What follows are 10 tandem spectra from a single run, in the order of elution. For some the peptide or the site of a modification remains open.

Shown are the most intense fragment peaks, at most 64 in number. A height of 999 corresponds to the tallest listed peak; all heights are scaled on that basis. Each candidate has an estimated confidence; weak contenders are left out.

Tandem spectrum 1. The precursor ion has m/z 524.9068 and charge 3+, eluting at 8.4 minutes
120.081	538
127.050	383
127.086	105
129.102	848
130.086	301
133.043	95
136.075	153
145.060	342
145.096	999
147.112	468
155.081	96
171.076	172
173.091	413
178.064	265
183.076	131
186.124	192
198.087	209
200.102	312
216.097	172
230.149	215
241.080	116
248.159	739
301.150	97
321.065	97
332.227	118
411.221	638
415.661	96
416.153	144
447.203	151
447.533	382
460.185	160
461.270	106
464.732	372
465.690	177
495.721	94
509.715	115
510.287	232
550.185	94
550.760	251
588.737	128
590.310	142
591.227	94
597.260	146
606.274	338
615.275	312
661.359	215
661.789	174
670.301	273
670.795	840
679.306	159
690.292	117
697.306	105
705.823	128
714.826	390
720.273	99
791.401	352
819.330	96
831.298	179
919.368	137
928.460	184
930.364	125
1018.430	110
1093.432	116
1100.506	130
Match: [+43.0058]-TAQEGDHGSHVYTK 80%
Explained peaks: 129.102 y1-H2O, 670.795 y12-NH3 2+, 248.159 y2, 411.221 y3, 147.112 y1, 714.826 y13 2+, 464.732 y8 2+, 791.401 y7, 145.060 b1, 606.274 y11-H2O 2+, 615.275 y11 2+, 200.102 internal AQ, 130.086 y1-NH3, 670.301 y12-H2O 2+, 550.760 y10 2+, 510.287 y4, 230.149 y2-H2O, 198.087 b2-H2O, 928.460 y8, 216.097 b2, 679.306 y12 2+, 136.075 Imm-Y, 1100.506 y10, 705.823 y13-H2O 2+

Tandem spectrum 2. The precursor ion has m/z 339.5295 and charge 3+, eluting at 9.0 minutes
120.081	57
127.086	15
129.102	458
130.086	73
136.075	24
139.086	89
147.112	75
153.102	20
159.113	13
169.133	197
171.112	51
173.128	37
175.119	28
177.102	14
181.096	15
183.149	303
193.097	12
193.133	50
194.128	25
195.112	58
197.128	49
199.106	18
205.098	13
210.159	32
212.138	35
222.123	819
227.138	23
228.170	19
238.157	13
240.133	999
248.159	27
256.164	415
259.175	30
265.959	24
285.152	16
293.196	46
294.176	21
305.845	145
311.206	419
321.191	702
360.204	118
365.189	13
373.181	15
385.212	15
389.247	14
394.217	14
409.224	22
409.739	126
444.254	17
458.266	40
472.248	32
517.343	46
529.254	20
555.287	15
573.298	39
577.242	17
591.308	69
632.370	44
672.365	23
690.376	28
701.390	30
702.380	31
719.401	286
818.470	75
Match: TPVSDR[+14.0157]VTK 85%
PTMs: methylation on R6
Calculated monoisotopic mass: 1015.5662 Da
Stretches of unproven order: R6-V7
Explained peaks: 129.102 y1-H2O, 719.401 y6, 305.845 y8 3+, 409.739 y7 2+, 360.204 y6 2+, 818.470 y7, 147.112 y1, 130.086 y1-NH3, 171.112 a2, 517.343 y4, 632.370 y5, 458.266 y8 2+, 702.380 y6-NH3, 259.175 y4 2+, 701.390 y6-H2O, 248.159 y2, 199.106 b2, 181.096 b2-H2O

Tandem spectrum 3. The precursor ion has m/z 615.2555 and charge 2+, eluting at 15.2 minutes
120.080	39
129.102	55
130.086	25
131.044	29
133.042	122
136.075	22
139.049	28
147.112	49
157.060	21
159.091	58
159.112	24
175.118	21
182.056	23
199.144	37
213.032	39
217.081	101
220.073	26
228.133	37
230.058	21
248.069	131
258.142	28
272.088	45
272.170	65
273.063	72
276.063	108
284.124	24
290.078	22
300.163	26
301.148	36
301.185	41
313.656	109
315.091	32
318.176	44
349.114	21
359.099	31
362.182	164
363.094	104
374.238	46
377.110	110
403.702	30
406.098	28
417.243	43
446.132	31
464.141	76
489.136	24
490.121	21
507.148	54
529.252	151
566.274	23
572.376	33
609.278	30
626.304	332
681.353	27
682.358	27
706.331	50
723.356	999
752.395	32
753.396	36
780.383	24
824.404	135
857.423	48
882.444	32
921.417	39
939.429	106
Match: [+43.0058]-SC[+57.0215]DTPPPC[+57.0215]PR 90%
PTMs: carbamylation on the N-terminus, carbamidomethylation on C2 and carbamidomethylation on C8
Calculated monoisotopic mass: 1228.4965 Da
Stretches of unproven order: P7-C8
Explained peaks: 723.356 y6, 626.304 y5, 362.182 y6 2+, 529.252 y4, 824.404 y7, 248.069 internal C[+57.0215]D-CO, 133.042 Imm-C(cam), 377.110 internal C[+57.0215]DT, 313.656 y5 2+, 276.063 internal C[+57.0215]D, 939.429 y8, 217.081 internal DT, 273.063 b2-H2O, 272.170 y2, 507.148 b4, 706.331 y6-NH3, 921.417 y8-H2O, 359.099 internal C[+57.0215]DT-H2O, 403.702 y7-H2O 2+, 609.278 y5-NH3, 131.044 b1, 406.098 b3, 489.136 b4-H2O, 175.118 y1

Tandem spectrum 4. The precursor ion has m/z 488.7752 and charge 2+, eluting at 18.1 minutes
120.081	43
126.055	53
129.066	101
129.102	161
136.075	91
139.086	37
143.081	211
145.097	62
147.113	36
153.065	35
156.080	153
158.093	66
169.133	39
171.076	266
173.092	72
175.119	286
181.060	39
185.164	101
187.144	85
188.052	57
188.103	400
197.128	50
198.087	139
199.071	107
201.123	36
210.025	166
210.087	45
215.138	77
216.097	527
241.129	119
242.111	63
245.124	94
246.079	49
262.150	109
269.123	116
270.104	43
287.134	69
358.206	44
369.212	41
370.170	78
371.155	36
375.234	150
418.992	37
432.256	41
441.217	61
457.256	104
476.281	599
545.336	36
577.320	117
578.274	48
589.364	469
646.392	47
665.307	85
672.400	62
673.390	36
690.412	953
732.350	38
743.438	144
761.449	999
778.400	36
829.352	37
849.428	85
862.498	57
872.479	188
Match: NTATLTISR 99%
PTMs: none
Calculated monoisotopic mass: 975.5349 Da
Stretches of unproven order: none
Explained peaks: 761.449 y7, 690.412 y6, 476.281 y4, 216.097 b2, 589.364 y5, 188.103 a2, 175.119 y1, 375.234 y3, 743.438 y7-H2O, 198.087 b2-H2O, 269.123 b3-H2O, 262.150 y2, 199.071 b2-NH3, 245.124 y2-NH3, 187.144 internal TL-CO, 370.170 b4-H2O, 215.138 internal TL, 173.092 internal TA, 287.134 b3, 158.093 y1-NH3, 145.097 internal TA-CO, 672.400 y6-H2O, 862.498 y8, 197.128 internal TL-H2O, 358.206 y3-NH3, 270.104 b3-NH3, 371.155 b4-NH3, 201.123 internal IS, 673.390 y6-NH3

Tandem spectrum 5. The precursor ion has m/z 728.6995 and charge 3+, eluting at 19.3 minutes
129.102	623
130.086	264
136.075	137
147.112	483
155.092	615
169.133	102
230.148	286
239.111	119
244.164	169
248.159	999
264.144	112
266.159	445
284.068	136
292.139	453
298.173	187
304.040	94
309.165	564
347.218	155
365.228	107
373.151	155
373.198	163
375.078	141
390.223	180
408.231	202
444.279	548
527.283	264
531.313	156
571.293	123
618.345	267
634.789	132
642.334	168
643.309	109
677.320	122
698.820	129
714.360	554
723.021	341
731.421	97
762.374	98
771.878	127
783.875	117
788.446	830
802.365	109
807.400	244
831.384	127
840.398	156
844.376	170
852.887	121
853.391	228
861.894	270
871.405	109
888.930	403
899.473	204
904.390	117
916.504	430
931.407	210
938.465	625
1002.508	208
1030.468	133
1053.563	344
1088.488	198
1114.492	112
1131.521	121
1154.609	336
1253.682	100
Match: [+43.0058]-HKVYAC[+57.0215]EVTHQGLSSPVTK 45%; alternatively HK[+43.0058]VYAC[+57.0215]EVTHQGLSSPVTK 40%
The doubt is over which residue is modified.
Explained peaks (best match): 248.159 y2, 788.446 y8, 938.465 y17 2+, 129.102 y1-H2O, 309.165 b2, 444.279 y4, 147.112 y1, 292.139 b2-NH3, 266.159 y5 2+, 916.504 y9, 888.930 y16 2+, 1053.563 y10, 723.021 precursor-NH3 3+, 1154.609 y11, 230.148 y2-H2O, 861.894 b15-H2O 2+, 618.345 y6, 130.086 y1-NH3, 527.283 y10 2+, 807.400 y15 2+, 931.407 b7, 1002.508 y18 2+, 899.473 y9-NH3, 408.231 b3, 298.173 internal PVT, 390.223 b3-H2O, 642.334 b5, 531.313 y5, 136.075 Imm-Y, 1030.468 b8, 634.789 b10 2+, 698.820 b11 2+, 771.878 y14 2+, 571.293 b4, 1131.521 b9, 239.111 internal TH, 783.875 b13 2+, 1114.492 b9-NH3, 802.365 b6, 1253.682 y12, 731.421 y7

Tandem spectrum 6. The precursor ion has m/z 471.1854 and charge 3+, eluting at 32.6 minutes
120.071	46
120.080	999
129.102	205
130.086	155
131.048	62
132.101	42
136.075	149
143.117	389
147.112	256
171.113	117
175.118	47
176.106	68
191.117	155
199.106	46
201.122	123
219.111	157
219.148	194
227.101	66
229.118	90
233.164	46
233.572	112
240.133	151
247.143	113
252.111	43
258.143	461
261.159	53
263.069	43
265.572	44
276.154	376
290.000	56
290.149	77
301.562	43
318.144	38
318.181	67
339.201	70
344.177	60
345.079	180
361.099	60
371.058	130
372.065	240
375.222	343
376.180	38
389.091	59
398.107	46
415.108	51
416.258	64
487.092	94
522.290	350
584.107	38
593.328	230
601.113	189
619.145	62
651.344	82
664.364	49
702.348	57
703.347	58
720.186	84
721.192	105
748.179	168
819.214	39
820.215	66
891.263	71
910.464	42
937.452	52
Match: AVM[+15.9949]DDFAAFVEK with an iron(III) ion in place of three protons (+52.911 Da) (unlocalised) 90%
Explained peaks: 120.080 Imm-F, 258.143 y2-H2O, 143.117 a2, 276.154 y2, 522.290 y4, 375.222 y3, 147.112 y1, 593.328 y5, 129.102 y1-H2O, 219.148 internal FV-CO, 601.113 b5, 748.179 b6, 219.111 internal FA, 130.086 y1-NH3, 191.117 internal FA-CO, 201.122 internal VE-CO, 171.113 b2, 247.143 internal FV, 229.118 internal VE, 720.186 a6, 290.149 a3, 318.181 internal AFV, 664.364 y6, 819.214 b7, 318.144 b3

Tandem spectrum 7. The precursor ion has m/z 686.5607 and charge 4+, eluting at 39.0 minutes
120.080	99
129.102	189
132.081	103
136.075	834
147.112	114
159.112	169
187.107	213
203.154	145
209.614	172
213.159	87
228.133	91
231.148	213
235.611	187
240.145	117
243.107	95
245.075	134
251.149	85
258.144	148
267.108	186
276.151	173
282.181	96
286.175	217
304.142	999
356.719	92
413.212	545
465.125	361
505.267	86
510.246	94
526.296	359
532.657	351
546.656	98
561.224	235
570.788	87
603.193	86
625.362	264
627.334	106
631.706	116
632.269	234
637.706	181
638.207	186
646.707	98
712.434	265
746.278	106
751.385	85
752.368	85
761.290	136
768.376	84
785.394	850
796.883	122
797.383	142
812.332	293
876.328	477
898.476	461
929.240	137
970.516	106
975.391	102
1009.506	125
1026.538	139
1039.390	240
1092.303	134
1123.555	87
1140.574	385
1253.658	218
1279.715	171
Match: RM[+15.9949]PC[+57.0215]AEDYLSVVLNQLC[+57.0215]VLHEK with an iron(III) ion in place of three protons (+52.911 Da); the site is not settled 90%
Explained peaks: 304.142 b2, 785.394 y6, 136.075 Imm-Y, 413.212 y3, 898.476 y7, 1140.574 y9, 465.125 b7 2+, 526.296 y4, 625.362 y5, 561.224 b4, 1253.658 y10, 286.175 internal SVV, 187.107 internal SV, 129.102 y1-H2O, 638.207 b10-H2O 2+ isotope, 267.108 internal HE, 637.706 b10-H2O 2+, 276.151 y2, 159.112 internal SV-CO, 258.144 y2-H2O, 1026.538 y8, 929.240 b7, 1092.303 b8, 1009.506 y8-NH3, 240.145 b2-CH4SO, 147.112 y1, 627.334 y10 2+, 646.707 b10 2+, 546.656 b8 2+, 243.107 internal NQ, 510.246 internal C[+57.0215]VLH, 228.133 internal LN, 1123.555 y9-NH3, 213.159 internal VL, 570.788 y9 2+, 603.193 b9 2+, 251.149 internal LH

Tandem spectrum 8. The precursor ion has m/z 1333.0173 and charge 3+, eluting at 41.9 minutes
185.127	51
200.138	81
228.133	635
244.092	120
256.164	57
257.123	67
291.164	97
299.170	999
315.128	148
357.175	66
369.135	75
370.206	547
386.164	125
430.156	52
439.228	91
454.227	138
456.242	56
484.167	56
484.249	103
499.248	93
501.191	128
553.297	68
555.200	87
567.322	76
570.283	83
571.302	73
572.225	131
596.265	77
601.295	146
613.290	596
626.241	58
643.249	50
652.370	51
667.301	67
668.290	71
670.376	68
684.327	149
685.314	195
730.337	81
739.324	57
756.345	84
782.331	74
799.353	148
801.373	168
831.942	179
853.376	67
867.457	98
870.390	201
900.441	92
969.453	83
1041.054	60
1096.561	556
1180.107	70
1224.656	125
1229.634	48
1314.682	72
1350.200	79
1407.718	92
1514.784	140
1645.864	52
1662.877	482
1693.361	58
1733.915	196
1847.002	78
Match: [+43.0058]-AIAANEADAVTLDAGLVYDAYLAPNNLKPVVAEFYGSK 90%
PTMs: carbamylation on the N-terminus
Calculated monoisotopic mass: 3996.0157 Da
Stretches of unproven order: A1-I2, T11-L12, G15-L16, V17-D19, A20-Y21, P24-L27, P29-V30, G36-K38
Explained peaks: 299.170 b3, 228.133 b2, 613.290 b6, 1096.561 y10, 370.206 b4, 1662.877 y15, 870.390 b9, 1733.915 y16, 831.942 y15 2+, 801.373 y7, 684.327 b7, 315.128 internal ANE, 799.353 b8, 601.295 y5, 1514.784 y28 2+, 454.227 y4, 386.164 internal AANE, 1224.656 y11, 244.092 internal NE, 484.249 b5, 867.457 y16 2+, 291.164 y3, 900.441 y8, 1407.718 y26 2+, 439.228 internal PNNL, 969.453 b10, 200.138 a2, 730.337 y6, 1350.200 y25 2+, 1847.002 y17, 596.265 b6-NH3, 567.322 internal PNNLK, 782.331 b8-NH3, 1314.682 y24 2+, 257.123 internal AAN, 667.301 b7-NH3, 357.175 internal ADAV, 1041.054 y19 2+, 256.164 internal IAA, 430.156 internal NEAD, 185.127 internal IA, 1229.634 y22 2+

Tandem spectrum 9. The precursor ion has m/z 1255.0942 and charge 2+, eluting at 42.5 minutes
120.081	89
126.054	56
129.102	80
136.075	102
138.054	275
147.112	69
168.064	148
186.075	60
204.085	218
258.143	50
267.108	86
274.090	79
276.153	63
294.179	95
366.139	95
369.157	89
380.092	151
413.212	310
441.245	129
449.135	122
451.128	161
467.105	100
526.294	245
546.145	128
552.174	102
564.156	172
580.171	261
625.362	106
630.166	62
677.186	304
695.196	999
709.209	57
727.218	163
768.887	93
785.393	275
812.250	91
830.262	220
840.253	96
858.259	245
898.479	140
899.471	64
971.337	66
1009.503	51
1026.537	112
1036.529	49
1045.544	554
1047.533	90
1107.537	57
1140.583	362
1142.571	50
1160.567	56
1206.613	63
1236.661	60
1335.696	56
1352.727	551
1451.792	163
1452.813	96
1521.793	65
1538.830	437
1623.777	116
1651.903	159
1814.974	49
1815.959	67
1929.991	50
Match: MPC[+47.9847]AEDYLSVVLNQLC[+57.0215]VLHEK 85%
PTMs: trioxidation on C3 and carbamidomethylation on C16
Calculated monoisotopic mass: 2508.1699 Da
Stretches of unproven order: M1-C3, V11-L12
Explained peaks: 695.196 b6, 1352.727 y11, 1538.830 y13, 1140.583 y9, 413.212 y3, 677.186 b6-H2O, 785.393 y6, 580.171 b5, 526.294 y4, 858.259 b7, 830.262 a7, 564.156 internal PC[+47.9847]AED, 727.218 internal PC[+47.9847]AEDY, 1451.792 y12, 451.128 b4, 1651.903 y14, 380.092 b3, 898.479 y7, 1026.537 y8, 625.362 y5, 552.174 a5, 136.075 Imm-Y, 467.105 internal C[+47.9847]AED, 840.253 b7-H2O, 267.108 internal HE, 129.102 y1-H2O, 147.112 y1, 971.337 b8, 1521.793 y13-NH3, 899.471 y15-NH3 2+, 276.153 y2, 1335.696 y11-NH3, 1009.503 y8-NH3, 258.143 y2-H2O, 1929.991 y16, 1814.974 y15

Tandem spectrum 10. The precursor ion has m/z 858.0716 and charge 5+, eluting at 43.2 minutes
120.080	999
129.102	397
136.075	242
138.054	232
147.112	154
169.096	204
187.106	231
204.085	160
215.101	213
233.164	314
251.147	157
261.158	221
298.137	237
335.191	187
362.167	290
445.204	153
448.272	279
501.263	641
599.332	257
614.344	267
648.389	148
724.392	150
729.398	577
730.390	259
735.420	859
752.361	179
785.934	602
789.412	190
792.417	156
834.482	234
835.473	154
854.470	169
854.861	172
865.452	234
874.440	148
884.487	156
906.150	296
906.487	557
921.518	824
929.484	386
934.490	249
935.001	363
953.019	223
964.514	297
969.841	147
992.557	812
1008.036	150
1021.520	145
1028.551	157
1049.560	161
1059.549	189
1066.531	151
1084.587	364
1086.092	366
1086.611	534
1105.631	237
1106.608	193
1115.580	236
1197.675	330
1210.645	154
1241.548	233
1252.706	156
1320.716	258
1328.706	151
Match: LLS[+27.9949]HC[+57.0215]LLVTLAAHLPAEFTPAVHASLDKFLASVSTVLTSK 30%
Explained peaks: 120.080 Imm-F, 735.420 y7, 921.518 y9, 992.557 y10, 785.934 b14 2+, 729.398 b13 2+, 906.487 y26 3+ isotope, 129.102 y1-H2O, 1086.092 y21 2+, 233.164 internal FL-CO, 964.514 b8, 906.150 y26 3+, 448.272 y4, 1320.716 b12, 934.490 b17 2+, 298.137 internal PAE, 1105.631 y11, 865.452 b7, 834.482 y8, 187.106 internal SV, 261.158 internal FL, 169.096 internal PA, 335.191 y3, 752.361 b6, 854.470 precursor-H2O 5+, 1049.560 b19-H2O 2+, 1028.551 y20-H2O 2+, 251.147 internal HL, 1252.706 y12, 147.112 y1, 445.204 internal PAEF, 724.392 y21 3+, 1008.036 b18 2+, 648.389 y6

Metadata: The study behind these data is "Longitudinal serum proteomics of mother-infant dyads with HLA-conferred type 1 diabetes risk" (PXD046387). The origin of the sample is Homo sapiens. Experimental condition: material: cord blood serum; clinical group: HLA-conferred type 1 diabetes risk; time: birth. Cleaved with trypsin. Data were collected with HCD fragmentation on Q Exactive HF.